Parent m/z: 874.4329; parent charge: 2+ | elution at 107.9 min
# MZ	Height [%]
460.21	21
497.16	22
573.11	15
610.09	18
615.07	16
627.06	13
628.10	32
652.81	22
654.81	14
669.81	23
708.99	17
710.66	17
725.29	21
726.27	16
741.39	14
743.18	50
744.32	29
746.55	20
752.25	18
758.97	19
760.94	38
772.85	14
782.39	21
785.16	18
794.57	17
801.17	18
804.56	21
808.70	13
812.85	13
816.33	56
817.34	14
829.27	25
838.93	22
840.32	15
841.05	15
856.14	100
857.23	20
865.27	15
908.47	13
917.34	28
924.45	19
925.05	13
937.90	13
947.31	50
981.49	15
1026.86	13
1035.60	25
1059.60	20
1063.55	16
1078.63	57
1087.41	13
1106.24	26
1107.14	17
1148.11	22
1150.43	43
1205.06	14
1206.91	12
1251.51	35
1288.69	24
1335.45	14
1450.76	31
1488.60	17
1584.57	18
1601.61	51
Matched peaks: 460.21 y4, 573.11 y5, 782.39 y13++, 801.17 b7, 816.33 y7, 817.34 y7 isotope, 865.27 p-H2O++, 947.31 y8, 1078.63 y9, 1288.69 b11, 1335.45 y11, 1450.76 y12, 1488.60 b13, 1584.57 b14-NH3, 1601.61 b14
Candidates:
* LAIDEQMMNEIEAIK: 0.99
Calculated monoisotopic mass: 1746.8532 Da
Precursor mass error: -1.1 ppm
Cleavages seen: 10 of 14
Precursor neutral mass: 1746.851 Da
Order taken from the database: L1-A2, E5-Q6, N9-E10, E12-A13

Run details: Proteolysis was carried out with trypsin. Fragmentation: CID; instrument: Orbitrap Fusion Lumos. The fragment scans are low resolution (about ±0.5 m/z).